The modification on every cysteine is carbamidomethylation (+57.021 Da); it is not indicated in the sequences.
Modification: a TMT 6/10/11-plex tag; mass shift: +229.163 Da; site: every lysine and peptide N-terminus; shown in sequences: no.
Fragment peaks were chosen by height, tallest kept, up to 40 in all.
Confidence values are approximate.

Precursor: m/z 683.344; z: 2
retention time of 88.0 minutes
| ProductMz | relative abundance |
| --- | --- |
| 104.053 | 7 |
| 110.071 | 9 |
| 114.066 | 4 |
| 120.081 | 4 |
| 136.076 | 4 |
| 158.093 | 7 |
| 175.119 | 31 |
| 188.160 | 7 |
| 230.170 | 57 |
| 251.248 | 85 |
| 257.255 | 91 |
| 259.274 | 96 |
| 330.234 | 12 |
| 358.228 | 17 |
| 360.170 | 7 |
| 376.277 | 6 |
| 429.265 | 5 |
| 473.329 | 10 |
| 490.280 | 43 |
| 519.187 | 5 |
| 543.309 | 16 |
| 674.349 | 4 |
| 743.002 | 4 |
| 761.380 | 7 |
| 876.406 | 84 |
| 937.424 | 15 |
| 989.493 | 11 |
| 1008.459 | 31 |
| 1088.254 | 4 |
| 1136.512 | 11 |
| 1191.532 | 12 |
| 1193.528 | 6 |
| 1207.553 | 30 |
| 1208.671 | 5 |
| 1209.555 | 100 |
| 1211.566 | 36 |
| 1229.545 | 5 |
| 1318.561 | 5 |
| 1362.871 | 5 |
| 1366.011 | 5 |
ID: QAGGMSDIMAR (prob. 0.99)
Theoretical neutral mass: 1364.6743 Da | Share of listed intensity explained: 39% | Bond coverage: 8 of 10 | From protein: Dynein intermediate chain 1, axonemal (MGAL_10B006669, A0A8B6GJK9) | Position in protein: 12-22 | Protein's organism: Mytilus galloprovincialis | Neutral mass: 1364.673 Da | Cleavage: one end was not made by the enzyme | Stretches of unproven order: M9-A10
Peak identities: 104.05 -> imm M, 158.09 -> y1-NH3, 175.12 -> y1, 230.17 -> tag ion, 330.23 -> a1, 358.23 -> b1, 360.17 -> y3-NH3, 429.27 -> b2, 490.28 -> y4, 543.31 -> b4, 674.35 -> b5, 761.38 -> b6, 876.41 -> b7, 937.42 -> y9, 989.49 -> b8, 1008.46 -> y10

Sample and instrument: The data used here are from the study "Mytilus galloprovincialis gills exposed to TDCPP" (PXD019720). The sample originates from Mytilus galloprovincialis. Sample details: run type: fraction series; material: gills; mixed conditions: control, solvent control (acetone) and TDCPP 10 µg/L at 7 and 28 days; extract: high pH reversed-phase peptide fraction; fraction: fraction 4. Digestion of the proteins employed trypsin. Measured on LTQ Orbitrap Elite.